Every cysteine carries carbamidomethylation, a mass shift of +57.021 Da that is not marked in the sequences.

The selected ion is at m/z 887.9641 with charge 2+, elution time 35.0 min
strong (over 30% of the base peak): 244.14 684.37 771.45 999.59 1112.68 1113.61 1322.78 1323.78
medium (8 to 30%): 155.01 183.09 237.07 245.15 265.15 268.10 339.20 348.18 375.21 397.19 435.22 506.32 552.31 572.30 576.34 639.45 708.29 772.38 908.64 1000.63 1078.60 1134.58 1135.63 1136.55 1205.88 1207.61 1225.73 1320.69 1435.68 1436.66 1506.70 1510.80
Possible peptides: {"YTTSPILLDSPSPEVR": "fairly high, 90%"}
PTMs: none
Formula: C79H127N19O27
Monoisotopic mass: 1773.9149 Da
Precursor error: -0.7 ppm
Matched intensity: 57%
Neutral mass: 1773.914 Da
Assigned peaks: {"1322.78": "y12", "771.45": "y7", "1112.68": "y10", "999.59": "y9", "1323.78": "y12 iso1", "684.37": "y6", "1113.61": "y10 iso1", "1000.63": "y9 iso1", "772.38": "y7 iso1", "1510.80": "y14", "348.18": "b3-H2O", "265.15": "b2", "237.07": "a2", "435.22": "b4-H2O", "1225.73": "y11", "1207.61": "y11-H2O"}

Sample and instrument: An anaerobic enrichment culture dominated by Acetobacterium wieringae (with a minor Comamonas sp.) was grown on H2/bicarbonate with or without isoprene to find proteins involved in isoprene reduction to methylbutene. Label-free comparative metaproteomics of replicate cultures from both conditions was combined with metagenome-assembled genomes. Sample conditions: organism: enrichment culture (Acetobacterium wieringae and Comamonas sp.); material: cells; medium: H2/bicarbonate minimal medium; treatment: isoprene; time: 10 days. Protease: trypsin. Data were collected with HCD fragmentation on Orbitrap Fusion Lumos. Fragment m/z values are accurate only to about 0.5.